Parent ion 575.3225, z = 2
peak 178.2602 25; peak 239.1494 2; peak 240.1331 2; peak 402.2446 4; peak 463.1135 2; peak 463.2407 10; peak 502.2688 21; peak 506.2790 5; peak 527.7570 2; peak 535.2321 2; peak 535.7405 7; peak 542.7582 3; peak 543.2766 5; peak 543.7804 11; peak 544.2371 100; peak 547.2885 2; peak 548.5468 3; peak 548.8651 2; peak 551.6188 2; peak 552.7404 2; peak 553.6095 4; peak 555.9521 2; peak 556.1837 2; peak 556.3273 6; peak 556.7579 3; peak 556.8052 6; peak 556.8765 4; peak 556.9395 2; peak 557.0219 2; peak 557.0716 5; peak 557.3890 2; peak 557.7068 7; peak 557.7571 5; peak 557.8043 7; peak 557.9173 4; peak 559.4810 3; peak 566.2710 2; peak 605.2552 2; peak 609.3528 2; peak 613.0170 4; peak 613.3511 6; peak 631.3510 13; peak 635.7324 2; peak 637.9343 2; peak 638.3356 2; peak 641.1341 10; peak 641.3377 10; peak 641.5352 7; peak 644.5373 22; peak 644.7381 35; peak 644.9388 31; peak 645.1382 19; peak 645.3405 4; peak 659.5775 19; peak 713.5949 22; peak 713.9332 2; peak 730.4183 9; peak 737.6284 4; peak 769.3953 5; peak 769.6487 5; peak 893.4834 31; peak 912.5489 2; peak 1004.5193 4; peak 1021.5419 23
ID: KQYVTQINR, probability 99%
Modifications: none
Formula: C50H84N16O15
Calculated monoisotopic mass: 1148.6302 Da
Error: +0.2 ppm
Intensity explained: 19%
Backbone bonds with an ion: 5 of 8
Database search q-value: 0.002
From protein: Phosphatidylinositol 3,4,5-trisphosphate-dependent Rac exchanger 1 protein (PREX1, Q8TCU6)
Species: Homo sapiens
Residues the ladder does not order: T5-Q6, I7-R9
Peak identities: 893.4834 y7, 1021.5419 y8, 502.2688 b4-NH3, 631.3510 y5, 730.4183 y6, 1004.5193 y8-NH3, 402.2446 y3, 239.1494 b2-H2O, 240.1331 b2-NH3

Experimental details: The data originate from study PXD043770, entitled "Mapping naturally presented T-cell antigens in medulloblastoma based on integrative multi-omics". organism=Homo sapiens. The sample: material: brain tumor tissue; clinical group: medulloblastoma; extract: HLA class I immunoprecipitation (W6/32). Enzyme: none (no digestion step). Fragmentation by CID; spectra measured on Orbitrap Fusion Lumos.